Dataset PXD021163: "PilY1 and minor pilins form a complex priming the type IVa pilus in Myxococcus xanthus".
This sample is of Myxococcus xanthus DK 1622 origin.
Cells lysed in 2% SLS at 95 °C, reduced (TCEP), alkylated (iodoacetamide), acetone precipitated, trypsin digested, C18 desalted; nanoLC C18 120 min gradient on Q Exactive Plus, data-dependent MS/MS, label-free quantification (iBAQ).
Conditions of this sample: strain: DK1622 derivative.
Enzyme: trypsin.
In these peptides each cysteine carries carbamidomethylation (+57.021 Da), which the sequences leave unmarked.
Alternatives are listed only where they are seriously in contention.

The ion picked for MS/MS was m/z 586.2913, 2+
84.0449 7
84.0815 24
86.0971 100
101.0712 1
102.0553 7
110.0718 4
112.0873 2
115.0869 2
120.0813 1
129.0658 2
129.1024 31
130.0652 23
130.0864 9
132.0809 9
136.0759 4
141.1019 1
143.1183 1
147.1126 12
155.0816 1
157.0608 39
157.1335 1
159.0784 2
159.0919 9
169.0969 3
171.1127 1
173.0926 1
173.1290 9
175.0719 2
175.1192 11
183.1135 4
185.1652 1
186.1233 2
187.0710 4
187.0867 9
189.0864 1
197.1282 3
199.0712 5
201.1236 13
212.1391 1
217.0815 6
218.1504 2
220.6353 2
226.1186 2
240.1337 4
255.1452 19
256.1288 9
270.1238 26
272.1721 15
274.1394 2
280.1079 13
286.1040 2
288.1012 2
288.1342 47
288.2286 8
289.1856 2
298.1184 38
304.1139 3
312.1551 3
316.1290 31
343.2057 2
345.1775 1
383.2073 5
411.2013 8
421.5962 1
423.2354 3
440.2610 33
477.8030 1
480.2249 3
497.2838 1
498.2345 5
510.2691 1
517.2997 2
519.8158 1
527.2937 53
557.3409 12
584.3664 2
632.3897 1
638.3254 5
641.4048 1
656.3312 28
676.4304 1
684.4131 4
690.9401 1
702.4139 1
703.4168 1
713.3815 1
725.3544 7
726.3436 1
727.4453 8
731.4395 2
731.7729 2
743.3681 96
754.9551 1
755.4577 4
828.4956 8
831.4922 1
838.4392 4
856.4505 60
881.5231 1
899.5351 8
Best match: EWLSESPAPR [0.99]
Precursor mass error: +0.9 ppm
Matched intensity: 66%
Source protein: Polyketide synthase type I (MXAN_4300, Q1D4E8)
Position in protein: 895-904
Taxon: Myxococcus xanthus
Fragment annotation: 175.1192 y1 +R, 272.1721 y2 +P, 343.2057 y3 +A, 440.2610 y4 +P, 527.2937 y5 +S, 656.3312 y6 +E, 743.3681 y7 +S, 856.4505 y8 +L, 316.1290 b2 +EW, 255.1452 y2-NH3, 423.2354 y4-NH3, 510.2691 y5-NH3, 638.3254 y6-H2O, 725.3544 y7-H2O, 726.3436 y7-NH3, 838.4392 y8-H2O, 298.1184 b2-H2O, 411.2013 b3-H2O, 498.2345 b4-H2O, 102.0553 a1, 288.1342 a2, 141.1019 internal-PA-CO, 169.0969 internal-PA, 173.1290 internal-LS-CO, 183.1135 internal-LS-H2O, 189.0864 internal-SE-CO, 199.0712 internal-SE-H2O, 201.1236 internal-LS, 217.0815 internal-SE, 256.1288 internal-SPA, 286.1040 internal-SES-H2O, 304.1139 internal-SES, 84.0449 E-H2O immonium, 86.0971 L/I immonium, 112.0873 R-NH3 immonium, 159.0919 W immonium